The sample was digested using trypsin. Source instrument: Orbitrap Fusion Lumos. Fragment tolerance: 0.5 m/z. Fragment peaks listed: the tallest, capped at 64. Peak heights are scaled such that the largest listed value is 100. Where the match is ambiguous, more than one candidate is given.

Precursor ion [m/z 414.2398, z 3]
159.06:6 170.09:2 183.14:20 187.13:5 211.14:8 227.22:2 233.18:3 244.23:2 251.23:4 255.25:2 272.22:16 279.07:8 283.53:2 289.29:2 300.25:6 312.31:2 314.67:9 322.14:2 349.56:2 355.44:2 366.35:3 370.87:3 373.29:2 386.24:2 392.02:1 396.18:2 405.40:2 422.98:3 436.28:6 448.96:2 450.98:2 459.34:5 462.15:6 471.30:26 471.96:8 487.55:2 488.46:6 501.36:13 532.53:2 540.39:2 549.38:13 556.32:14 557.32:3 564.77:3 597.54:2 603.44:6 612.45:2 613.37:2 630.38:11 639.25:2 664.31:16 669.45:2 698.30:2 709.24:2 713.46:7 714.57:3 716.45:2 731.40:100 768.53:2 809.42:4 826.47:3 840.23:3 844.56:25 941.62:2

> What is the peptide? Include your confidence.
LWPITETRPK
P(correct): 99%

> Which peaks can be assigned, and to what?
159.06 = imm. W, 244.23 = y(2), 251.23 = y(4) 2+, 272.22 = a(2), 300.25 = b(2), 314.67 = y(8) 3+, 366.35 = y(6) 2+, 422.98 = y(7) 2+, 471.30 = y(8) 2+, 501.36 = y(4), 613.37 = y(5)-NH3, 630.38 = y(5), 713.46 = y(6)-H2O, 714.57 = y(6)-H2O isotope, 731.40 = y(6), 826.47 = y(7)-H2O, 844.56 = y(7), 941.62 = y(8)

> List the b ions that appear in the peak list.
b2.

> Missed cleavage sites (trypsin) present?
Count: 0.

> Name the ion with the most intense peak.
For m/z 731.40, the assignment is y(6): the last 6 residues (TETRPK), charge 1+.